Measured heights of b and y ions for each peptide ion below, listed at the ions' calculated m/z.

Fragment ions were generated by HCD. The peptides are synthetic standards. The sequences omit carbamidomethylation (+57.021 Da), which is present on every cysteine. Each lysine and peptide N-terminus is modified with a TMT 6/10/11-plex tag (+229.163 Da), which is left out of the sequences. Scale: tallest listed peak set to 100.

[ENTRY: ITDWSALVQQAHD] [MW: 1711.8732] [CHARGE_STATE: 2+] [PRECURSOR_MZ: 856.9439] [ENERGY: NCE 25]
m/e | I(rel) % | ion
271.1037 | 100 | y2
342.1408 | 42 | y3
470.1994 | 22 | y4
559.3289 | 52 | b3
598.2579 | 19 | y5
697.3264 | 18 | y6
790.4252 | 94 | b12++
903.4774 | 25 | b6
1016.5614 | 29 | b7
1115.6299 | 52 | b8
1154.5588 | 19 | y10
1243.6884 | 26 | b9
1370.6335 | 29 | y12
1371.7469 | 25 | b10
1442.7841 | 63 | b11
END

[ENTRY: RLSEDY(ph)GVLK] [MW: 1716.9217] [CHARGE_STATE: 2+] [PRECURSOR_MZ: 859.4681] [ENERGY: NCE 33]
m/e | I(rel) % | ion
376.2757 | 100 | y1
386.2713 | 53 | b1
489.3598 | 30 | y2
499.3554 | 23 | b2
586.3874 | 11 | b3
615.2919 | 4 | b8++
645.4497 | 9 | y4
715.4300 | 15 | b4
830.4570 | 100 | b5
888.4793 | 46 | y5
1003.5063 | 8 | y6
1132.5488 | 4 | y7
1219.5809 | 6 | y8
1229.5765 | 7 | b8
1332.6649 | 8 | y9
1342.6605 | 4 | b9
END

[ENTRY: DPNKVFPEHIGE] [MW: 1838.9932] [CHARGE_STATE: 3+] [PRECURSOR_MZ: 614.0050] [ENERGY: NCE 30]
m/e | I(rel) % | ion
148.0604 | 3 | y1
205.0819 | 5 | y2
318.1660 | 7 | y3
345.1971 | 18 | b1
455.2249 | 7 | y4
457.2790 | 9 | b4++
506.8132 | 27 | b5++
580.3474 | 71 | b6++
628.8738 | 3 | b7++
681.3203 | 6 | y6
693.3951 | 100 | b8++
748.4089 | 15 | y11++
761.9246 | 31 | b9++
828.3887 | 1 | y7
END

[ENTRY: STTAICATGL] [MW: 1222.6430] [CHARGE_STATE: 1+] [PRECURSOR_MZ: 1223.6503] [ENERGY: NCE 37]
m/e | I(rel) % | ion
317.2022 | 15 | b1
418.2499 | 22 | b2
519.2976 | 57 | b3
590.3347 | 100 | b4
703.4188 | 36 | b5
863.4494 | 27 | b6
934.4865 | 4 | b7
1035.5342 | 5 | b8
END

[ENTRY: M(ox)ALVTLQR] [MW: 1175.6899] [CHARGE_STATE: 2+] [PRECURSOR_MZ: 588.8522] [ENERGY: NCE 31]
m/e | I(rel) % | ion
175.1190 | 100 | y1
303.1775 | 9 | y2
377.2056 | 27 | b1
416.2616 | 9 | y3
448.2427 | 11 | b2
517.3093 | 18 | y4
561.3268 | 22 | b3
616.3777 | 22 | y5
660.3952 | 33 | b4
729.4617 | 22 | y6
761.4429 | 33 | b5
800.4988 | 69 | y7
874.5269 | 20 | b6
1002.5855 | 18 | b7
END

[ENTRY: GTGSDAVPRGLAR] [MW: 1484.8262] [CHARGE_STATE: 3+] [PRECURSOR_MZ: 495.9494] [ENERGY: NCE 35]
m/e | I(rel) % | ion
175.1190 | 21 | y1
287.1917 | 2 | b1
335.2114 | 12 | y6++
384.7456 | 3 | y7++
388.2393 | 2 | b2
416.2616 | 8 | y4
420.2641 | 100 | y8++
445.2608 | 3 | b3
477.7776 | 1 | y9++
532.2928 | 4 | b4
535.7932 | 2 | b9++
549.8044 | 3 | y11++
564.3040 | 1 | b10++
600.3282 | 3 | y12++
620.8460 | 4 | b11++
647.3198 | 63 | b5
656.3646 | 10 | b12++
669.4155 | 3 | y6
718.3569 | 28 | b6
817.4253 | 6 | b7
END

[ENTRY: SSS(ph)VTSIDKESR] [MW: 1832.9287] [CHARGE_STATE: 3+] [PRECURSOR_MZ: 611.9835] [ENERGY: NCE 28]
m/e | I(rel) % | ion
175.1190 | 29 | y1
262.1510 | 82 | y2
317.2022 | 7 | b1
374.7294 | 100 | y4++
391.1936 | 2 | y3
404.2343 | 2 | b2
432.2429 | 10 | y5++
488.7849 | 9 | y6++
532.3009 | 24 | y7++
571.2326 | 3 | b3
582.8247 | 31 | y8++
632.3589 | 56 | y9++
722.3785 | 4 | b9++
771.3487 | 3 | b5
786.8998 | 30 | b10++
830.4158 | 8 | b11++
863.4784 | 3 | y5
1086.4917 | 6 | b8
END

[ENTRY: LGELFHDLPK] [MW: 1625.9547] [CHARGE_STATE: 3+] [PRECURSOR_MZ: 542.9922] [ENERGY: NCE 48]
m/e | I(rel) % | ion
237.1679 | 2 | y2++
343.2543 | 13 | b1
376.2757 | 34 | y1
400.2757 | 15 | b2
463.7685 | 2 | b6++
473.3285 | 70 | y2
521.2820 | 3 | b7++
529.3184 | 100 | b3
586.4125 | 8 | y3
642.4024 | 46 | b4
701.4395 | 3 | y4
789.4708 | 18 | b5
END

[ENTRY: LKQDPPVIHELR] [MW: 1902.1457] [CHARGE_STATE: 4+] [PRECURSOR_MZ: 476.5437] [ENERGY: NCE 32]
m/e | I(rel) % | ion
175.1190 | 3 | y1
277.6559 | 13 | y4++
288.2030 | 7 | y2
334.1979 | 4 | y5++
350.7597 | 4 | b2++
414.7890 | 4 | b3++
417.2456 | 8 | y3
432.2585 | 6 | y7++
472.3025 | 100 | b4++
480.7849 | 20 | y8++
520.8289 | 25 | b5++
554.3045 | 23 | y4
569.3552 | 4 | b6++
618.8895 | 17 | b7++
667.3886 | 14 | y5
675.4315 | 5 | b8++
766.4570 | 4 | y6
863.5098 | 4 | y7
943.5977 | 2 | b4
END

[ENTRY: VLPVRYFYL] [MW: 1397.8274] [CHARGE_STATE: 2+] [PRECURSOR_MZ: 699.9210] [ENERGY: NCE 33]
m/e | I(rel) % | ion
132.1019 | 4 | y1
295.1652 | 31 | y2
329.2386 | 100 | b1
397.7761 | 42 | b5++
442.3227 | 87 | b2
479.3078 | 12 | b6++
552.8420 | 24 | b7++
634.3737 | 42 | b8++
638.4438 | 12 | b4
761.3981 | 4 | y5
794.5450 | 2 | b5
860.4665 | 2 | y6
957.5193 | 46 | y7
1070.6033 | 36 | y8
1104.6768 | 3 | b7
END

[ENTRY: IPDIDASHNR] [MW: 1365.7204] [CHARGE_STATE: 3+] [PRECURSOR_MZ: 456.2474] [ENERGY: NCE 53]
m/e | I(rel) % | ion
175.1190 | 25 | y1
213.6140 | 9 | y3++
257.1300 | 2 | y4++
289.1619 | 19 | y2
343.2543 | 100 | b1
426.2208 | 8 | y3
440.3070 | 2 | b2
513.2528 | 8 | y4
555.3340 | 45 | b3
584.2899 | 6 | y5
699.3169 | 2 | y6
783.4450 | 1 | b5
END

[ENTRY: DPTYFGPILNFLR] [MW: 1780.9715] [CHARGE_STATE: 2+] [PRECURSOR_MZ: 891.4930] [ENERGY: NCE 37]
m/e | I(rel) % | ion
175.1190 | 19 | y1
288.2030 | 3 | y2
345.1971 | 100 | b1
435.2714 | 4 | y3
442.2499 | 4 | b2
543.2976 | 9 | b3
549.3143 | 4 | y4
662.3984 | 3 | y5
706.3609 | 17 | b4
775.4825 | 1 | y6
853.4293 | 14 | b5
872.5353 | 9 | y7
910.4508 | 27 | b6
929.5567 | 23 | y8
1007.5035 | 2 | b7
1076.6251 | 20 | y9
1120.5876 | 9 | b8
1233.6716 | 4 | b9
1239.6885 | 10 | y10
1340.7361 | 6 | y11
1347.7146 | 4 | b10
1437.7889 | 95 | y12
1494.7831 | 1 | b11
1607.8671 | 2 | b12
END